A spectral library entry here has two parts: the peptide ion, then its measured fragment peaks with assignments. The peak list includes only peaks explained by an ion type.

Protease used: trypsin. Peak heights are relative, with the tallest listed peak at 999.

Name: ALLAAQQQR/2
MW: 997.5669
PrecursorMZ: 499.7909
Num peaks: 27
143.08 39 internal AA
157.11 44 y1-H2O
157.13 944 a2
158.09 73 y1-NH3
175.12 399 y1
185.13 795 b2
199.18 56 internal LL-CO
200.10 57 internal AQ
227.18 42 internal LL
256.17 64 internal LAA
257.12 46 internal QQ
271.14 31 internal AAQ
286.15 62 y2-NH3
298.21 198 b3
303.18 75 y2
315.67 30 y5^2
414.21 48 y3-NH3
431.24 134 y3
541.29 30 y4-H2O
542.27 50 y4-NH3
559.29 234 y4
613.31 55 y5-NH3
630.33 651 y5
684.34 73 y6-NH3
701.37 999 y6
797.42 33 y7-NH3
814.45 513 y7
How sure: 0.99

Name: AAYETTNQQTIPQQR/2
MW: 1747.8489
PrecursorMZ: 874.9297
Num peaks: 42
136.08 274 imm(Y)
143.08 11 b2
158.09 12 y1-NH3
175.12 111 y1
207.11 21 internal AY-CO
226.12 27 internal PQ
235.11 25 internal AY
243.11 22 internal NQ
257.12 19 internal QQ
265.12 16 internal YE-CO
286.15 19 y2-NH3
293.11 81 internal YE
303.18 31 y2
306.14 63 b3
344.16 12 internal TNQ
354.18 18 internal PQQ
364.15 12 internal AYE
407.19 19 a4
431.24 13 y3
435.19 31 b4
511.26 98 y4-NH3
518.23 16 b5-H2O
528.29 999 y4
536.24 22 b5
619.27 18 b6-H2O
641.37 84 y5
733.32 19 b7-H2O
742.42 119 y6
852.46 12 y7-H2O
853.45 14 y7-NH3
870.48 113 y7
879.38 14 b8
981.51 17 y8-NH3
982.52 17 y8-NH3 13C
998.54 66 y8
1095.56 20 y9-NH3
1112.58 83 y9
1213.63 104 y10
1297.66 14 y11-NH3
1314.67 99 y11
1426.69 12 y12-NH3
1443.71 27 y12
How sure: 0.99

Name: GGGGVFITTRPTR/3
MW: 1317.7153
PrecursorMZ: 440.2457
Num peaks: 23
120.08 615 imm(F)
129.10 155 internal GV-CO
157.10 33 internal GV
172.07 91 b3
175.12 257 y1
197.13 130 internal IT-H2O
201.10 41 a4
214.12 59 internal GGV
215.14 136 internal IT
229.09 118 b4
233.17 199 internal FI-CO
261.16 47 internal FI
361.19 44 internal GGVF
366.21 117 y6^2
373.22 56 y3
422.75 204 y7^2
496.29 999 y8^2
545.82 140 y9^2
574.33 182 y10^2
602.84 231 y11^2
613.34 35 y5-NH3
714.39 184 y6-NH3
827.47 74 y7-NH3
How sure: 0.99

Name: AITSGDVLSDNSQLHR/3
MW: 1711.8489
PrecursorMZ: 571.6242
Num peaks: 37
145.06 41 internal SG
157.11 33 y1-H2O
157.13 999 a2
158.09 27 y1-NH3
161.09 102 internal TS-CO
171.08 59 internal TS-H2O
175.12 305 y1
185.13 262 b2
185.16 60 internal VL-CO
187.11 50 internal DV-CO
189.09 132 internal TS
201.12 40 internal LS
213.16 36 internal VL
215.10 27 internal DV
215.14 39 internal IT
260.09 181 internal SGD
272.12 81 internal GDV
286.18 31 b3
312.18 139 y2
359.16 57 internal SGDV
361.13 191 internal TSGD
425.26 66 y3
478.73 41 y8^2
535.27 57 y9^2
553.33 59 y4
626.31 26 b7-H2O
640.35 74 y5
737.37 24 y6-NH3
754.40 185 y6
869.42 129 y7
938.44 25 y8-H2O
939.43 58 y8-NH3
956.45 519 y8
1051.53 30 y9-H2O
1052.51 47 y9-NH3
1069.54 292 y9
1168.61 39 y10
How sure: 0.99

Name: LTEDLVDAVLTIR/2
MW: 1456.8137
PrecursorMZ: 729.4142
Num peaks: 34
175.12 420 y1
185.16 87 internal LV-CO
187.14 417 a2
197.13 345 b2-H2O
201.12 103 internal DL-CO
203.10 99 internal TE-CO
213.16 64 internal LV
215.10 58 internal VD
215.14 432 b2
227.07 61 internal ED-H2O
229.12 148 internal DL
231.10 121 internal TE
245.08 149 internal ED
286.14 117 internal VDA
288.20 75 y2
326.17 102 b3-H2O
328.19 69 internal DLV
340.15 56 internal EDL-H2O
346.12 390 internal TED
358.16 119 internal EDL
372.23 66 y3-NH3
389.25 125 y3
431.22 59 a4
441.20 103 b4-H2O
459.21 245 b4
502.33 164 y4
601.40 132 y5
672.44 628 y6
787.47 999 y7
886.53 703 y8
999.61 261 y9
1114.65 288 y10
1243.69 319 y11
1344.73 63 y12
How sure: 0.99